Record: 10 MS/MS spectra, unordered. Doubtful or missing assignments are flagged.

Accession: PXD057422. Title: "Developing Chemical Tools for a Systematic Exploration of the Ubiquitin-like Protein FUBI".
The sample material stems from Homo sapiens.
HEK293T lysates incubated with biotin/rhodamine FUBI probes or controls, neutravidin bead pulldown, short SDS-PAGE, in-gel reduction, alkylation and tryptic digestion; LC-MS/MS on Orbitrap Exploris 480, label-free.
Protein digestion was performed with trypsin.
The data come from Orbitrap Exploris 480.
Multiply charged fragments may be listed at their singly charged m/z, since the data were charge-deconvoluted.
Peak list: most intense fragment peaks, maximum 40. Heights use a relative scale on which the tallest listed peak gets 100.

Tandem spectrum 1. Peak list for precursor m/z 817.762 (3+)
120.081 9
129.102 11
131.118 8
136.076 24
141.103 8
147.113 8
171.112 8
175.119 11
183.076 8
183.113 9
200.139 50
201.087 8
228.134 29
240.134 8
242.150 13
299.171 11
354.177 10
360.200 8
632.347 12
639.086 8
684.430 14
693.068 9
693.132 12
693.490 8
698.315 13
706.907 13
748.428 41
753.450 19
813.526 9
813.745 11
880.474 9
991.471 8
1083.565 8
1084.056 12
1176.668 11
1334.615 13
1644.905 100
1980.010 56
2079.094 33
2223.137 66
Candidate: NLGSVGYDPNEKTFDKILVANR with an M+1 precursor (90%)
Monoisotopic mass: 2449.2601 Da
Backbone bonds with an ion: 10 of 21
Assigned peaks: imm F 120.08, imm Y 136.08, internal-LG 171.11, y1 175.12, a2 200.14, b2 228.13, b4-18 354.18, y3 360.20, y7 813.53, y15^2 880.47, y19^2 1083.57, y10 1176.67, y14 1644.91, y17 1980.01, y18 2079.09, y20 2223.14

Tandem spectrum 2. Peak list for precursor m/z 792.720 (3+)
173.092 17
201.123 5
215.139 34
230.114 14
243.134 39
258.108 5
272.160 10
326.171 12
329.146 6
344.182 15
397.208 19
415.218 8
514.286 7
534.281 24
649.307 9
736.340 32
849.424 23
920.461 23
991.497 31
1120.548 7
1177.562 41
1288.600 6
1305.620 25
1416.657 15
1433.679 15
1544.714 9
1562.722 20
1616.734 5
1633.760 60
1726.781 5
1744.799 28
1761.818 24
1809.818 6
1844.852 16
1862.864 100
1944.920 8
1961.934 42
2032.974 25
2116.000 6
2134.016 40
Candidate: none found

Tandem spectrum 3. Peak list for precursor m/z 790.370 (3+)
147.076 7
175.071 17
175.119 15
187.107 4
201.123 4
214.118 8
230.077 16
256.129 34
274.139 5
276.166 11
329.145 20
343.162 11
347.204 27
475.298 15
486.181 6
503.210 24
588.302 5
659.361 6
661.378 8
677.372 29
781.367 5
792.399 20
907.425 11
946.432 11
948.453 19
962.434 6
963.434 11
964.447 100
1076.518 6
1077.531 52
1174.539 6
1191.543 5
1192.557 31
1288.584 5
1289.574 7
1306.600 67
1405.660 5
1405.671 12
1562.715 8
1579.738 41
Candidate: [Acetyl]-YGASWWIGLQEERANDEFR (30%)
Assigned peaks: y1 175.12, y7 907.43, b8 963.43, b9 1076.52

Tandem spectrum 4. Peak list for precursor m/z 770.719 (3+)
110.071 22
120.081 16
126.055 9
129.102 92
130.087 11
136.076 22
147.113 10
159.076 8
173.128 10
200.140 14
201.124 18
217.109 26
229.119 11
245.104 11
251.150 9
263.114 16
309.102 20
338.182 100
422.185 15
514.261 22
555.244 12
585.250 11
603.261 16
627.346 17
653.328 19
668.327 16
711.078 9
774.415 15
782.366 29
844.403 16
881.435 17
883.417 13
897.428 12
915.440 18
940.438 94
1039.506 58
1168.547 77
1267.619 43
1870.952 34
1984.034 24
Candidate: [Acetyl]-M[Oxidation]HLYLGAAKVEVGTEVTDYR (85%)
Monoisotopic mass: 2309.1362 Da
Backbone bonds with an ion: 13 of 19
Assigned peaks: imm H 110.07, imm Y 136.08, internal-GT 159.08, internal-VT-28 173.13, internal-AK 200.14, internal-VT 201.12, internal-VE 229.12, internal-HL 251.15, b2-64 263.11, b2-18 309.10, y2 338.18, b3-18 422.19, b4-18 585.25, b4 603.26, y5 653.33, y6 782.37, b7 844.40, y7 883.42, b8-18 897.43, b8 915.44, y8 940.44, y9 1039.51, y10 1168.55, y11 1267.62, y17 1870.95, y18 1984.03

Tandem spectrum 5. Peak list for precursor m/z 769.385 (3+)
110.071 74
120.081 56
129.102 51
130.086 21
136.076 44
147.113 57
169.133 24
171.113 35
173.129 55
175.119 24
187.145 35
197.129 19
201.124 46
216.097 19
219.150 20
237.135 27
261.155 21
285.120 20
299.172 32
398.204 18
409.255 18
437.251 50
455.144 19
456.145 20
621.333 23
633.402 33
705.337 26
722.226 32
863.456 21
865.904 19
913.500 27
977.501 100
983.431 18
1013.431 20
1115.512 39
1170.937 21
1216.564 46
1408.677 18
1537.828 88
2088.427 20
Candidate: [Acetyl]-SYIKSNLELYQQYTAM[Oxidation]APK (30%)
Assigned peaks: y1-18 129.10, y1-17 130.09, imm Y 136.08, y1 147.11, b5 621.33, b8 977.50, y10 1216.56

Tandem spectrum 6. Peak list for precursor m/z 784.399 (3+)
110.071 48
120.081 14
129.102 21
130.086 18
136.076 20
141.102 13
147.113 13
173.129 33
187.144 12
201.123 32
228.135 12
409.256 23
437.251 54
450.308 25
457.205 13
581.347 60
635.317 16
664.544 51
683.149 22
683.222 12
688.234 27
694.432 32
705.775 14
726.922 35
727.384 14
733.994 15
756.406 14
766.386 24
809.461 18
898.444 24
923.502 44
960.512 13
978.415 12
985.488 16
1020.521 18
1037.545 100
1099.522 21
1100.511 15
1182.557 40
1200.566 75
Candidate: FISFNKTM[Oxidation]SQLSSTLSRC[Carbamidomethyl]VK with an M+1 precursor (55%)
Assigned peaks: imm F 120.08, y1-18 129.10, y1-17 130.09, y1 147.11, b8 985.49, y9-17 1020.52, y9 1037.55, b10-18 1182.56, b10 1200.57

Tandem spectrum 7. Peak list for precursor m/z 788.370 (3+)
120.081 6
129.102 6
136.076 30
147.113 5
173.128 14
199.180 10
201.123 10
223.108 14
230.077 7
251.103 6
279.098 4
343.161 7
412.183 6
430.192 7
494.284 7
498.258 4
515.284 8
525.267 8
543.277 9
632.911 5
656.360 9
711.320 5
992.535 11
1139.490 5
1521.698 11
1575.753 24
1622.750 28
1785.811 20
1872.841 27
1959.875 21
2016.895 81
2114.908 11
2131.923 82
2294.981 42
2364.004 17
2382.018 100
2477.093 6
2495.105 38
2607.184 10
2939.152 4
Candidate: NLLTVTSSDEMM[Oxidation]KSYVAWDR with an M+1 precursor (20%); NLLTVTSSDEM[Oxidation]MKSYVAWDR with an M+1 precursor (10%); N[Deamidated]LLTVTSSDEM[Oxidation]MKSYVAWDR (10%)
Assigned peaks (best match): imm Y 136.08

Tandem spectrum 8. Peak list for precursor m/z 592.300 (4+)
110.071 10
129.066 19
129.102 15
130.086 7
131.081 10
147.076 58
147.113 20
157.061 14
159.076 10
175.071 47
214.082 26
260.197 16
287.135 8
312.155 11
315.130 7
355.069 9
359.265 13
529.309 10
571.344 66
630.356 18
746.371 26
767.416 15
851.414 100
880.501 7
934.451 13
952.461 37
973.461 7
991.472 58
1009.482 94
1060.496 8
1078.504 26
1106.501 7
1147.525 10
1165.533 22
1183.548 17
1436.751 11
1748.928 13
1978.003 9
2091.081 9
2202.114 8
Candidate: M[Oxidation]QLDNPSKVQ[Deamidated]QAELHTGSLPR (40%); M[Oxidation]QLDNPSKVQQ[Deamidated]AELHTGSLPR (35%); M[Oxidation]QLDN[Deamidated]PSKVQQAELHTGSLPR (5%); M[Oxidation]Q[Deamidated]LDNPSKVQQAELHTGSLPR (5%)
Assigned peaks (best match): imm H 110.07, y5 529.31, y6 630.36, y7 767.42, y8 880.50, b18^2 991.47, y13 1436.75, y16 1748.93, y18 1978.00, y19 2091.08, y20-17 2202.11

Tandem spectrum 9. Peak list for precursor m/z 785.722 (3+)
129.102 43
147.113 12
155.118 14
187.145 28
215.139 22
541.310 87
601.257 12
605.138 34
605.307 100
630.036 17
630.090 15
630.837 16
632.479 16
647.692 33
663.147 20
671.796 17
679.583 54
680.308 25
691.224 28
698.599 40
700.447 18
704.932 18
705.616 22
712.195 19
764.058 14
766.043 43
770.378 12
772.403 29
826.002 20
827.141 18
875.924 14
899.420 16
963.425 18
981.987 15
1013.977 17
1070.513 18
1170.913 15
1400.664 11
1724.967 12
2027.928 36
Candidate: ITIGNKTC[Carbamidomethyl]VFEKENDPSVM[Oxidation]R with an M+1 precursor (55%)
Assigned peaks: a2 187.15, b2 215.14, y5-64 541.31, y5 605.31, prec-64^3 764.06, y7-64 770.38, y8-64 899.42, y8 963.43, y17^2 1013.98, y18^2 1070.51

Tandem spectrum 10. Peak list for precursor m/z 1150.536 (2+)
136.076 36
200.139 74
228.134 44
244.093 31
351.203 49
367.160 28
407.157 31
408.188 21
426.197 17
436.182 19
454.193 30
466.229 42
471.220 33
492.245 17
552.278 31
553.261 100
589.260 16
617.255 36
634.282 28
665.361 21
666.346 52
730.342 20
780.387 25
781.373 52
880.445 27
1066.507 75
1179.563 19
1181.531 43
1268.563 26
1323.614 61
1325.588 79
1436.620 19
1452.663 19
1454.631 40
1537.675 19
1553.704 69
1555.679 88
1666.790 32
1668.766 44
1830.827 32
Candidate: NLN[Deamidated]GAYLTEGSNGEVDISNGFK (95%)
Monoisotopic mass: 2299.0604 Da
Backbone bonds with an ion: 11 of 21
Assigned peaks: imm Y 136.08, a2 200.14, b2 228.13, internal-N[Deamidated]GA 244.09, y3 351.20, internal-N[Deamidated]GAY 407.16, b5-17 454.19, b5 471.22, y5 552.28, b6-17 617.26, b6 634.28, y6 665.36, b7-17 730.34, y7 780.39, y11 1179.56, y13 1323.61, y14 1452.66, y15 1553.70, y16 1666.79